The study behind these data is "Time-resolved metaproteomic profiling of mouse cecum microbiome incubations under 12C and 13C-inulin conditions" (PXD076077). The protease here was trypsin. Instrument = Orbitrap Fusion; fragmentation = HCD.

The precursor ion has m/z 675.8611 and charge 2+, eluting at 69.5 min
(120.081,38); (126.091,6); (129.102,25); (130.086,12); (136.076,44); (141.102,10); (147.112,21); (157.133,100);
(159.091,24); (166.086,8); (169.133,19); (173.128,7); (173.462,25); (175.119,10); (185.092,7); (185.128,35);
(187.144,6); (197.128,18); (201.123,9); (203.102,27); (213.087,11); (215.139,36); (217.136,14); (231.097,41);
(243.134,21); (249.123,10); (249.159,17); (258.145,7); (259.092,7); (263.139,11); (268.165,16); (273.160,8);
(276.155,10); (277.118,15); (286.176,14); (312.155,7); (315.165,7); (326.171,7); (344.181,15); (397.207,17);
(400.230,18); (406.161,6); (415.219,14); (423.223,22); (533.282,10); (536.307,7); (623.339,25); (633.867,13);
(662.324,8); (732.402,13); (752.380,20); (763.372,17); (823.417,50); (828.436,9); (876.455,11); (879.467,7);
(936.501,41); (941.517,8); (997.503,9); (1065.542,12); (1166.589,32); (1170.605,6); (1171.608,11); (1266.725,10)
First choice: AITELAESLFEK, probability 0.99
PTMs: none; Monoisotopic mass: 1349.7078 Da; Intensity explained: 66%; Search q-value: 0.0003; Stretches of unproven order: A1-I2
Assignments: 120.081 [imm(F)] | 129.102 [y1-H2O] | 130.086 [y1-NH3] | 147.112 [y1] | 157.133 [a2] | 173.128 [SL-CO internal] | 185.128 [b2] | 187.144 [IT-CO internal] | 197.128 [IT-H2O internal] | 201.123 [SL internal] | 203.102 [TE-CO internal] | 213.087 [TE-H2O internal] | 215.139 [IT internal] | 231.097 [TE internal] | 243.134 [EL internal] | 249.123 [FE-CO internal] | 258.145 [y2-H2O] | 268.165 [b3-H2O] | 276.155 [y2] | 277.118 [FE internal] | 286.176 [b3] | 326.171 [ITE-H2O internal] | 344.181 [ITE internal] | 397.207 [b4-H2O] | 415.219 [b4] | 423.223 [y3] | 536.307 [y4] | 623.339 [y5] | 752.380 [y6] | 823.417 [y7] | 936.501 [y8] | 1065.542 [y9] | 1166.589 [y10]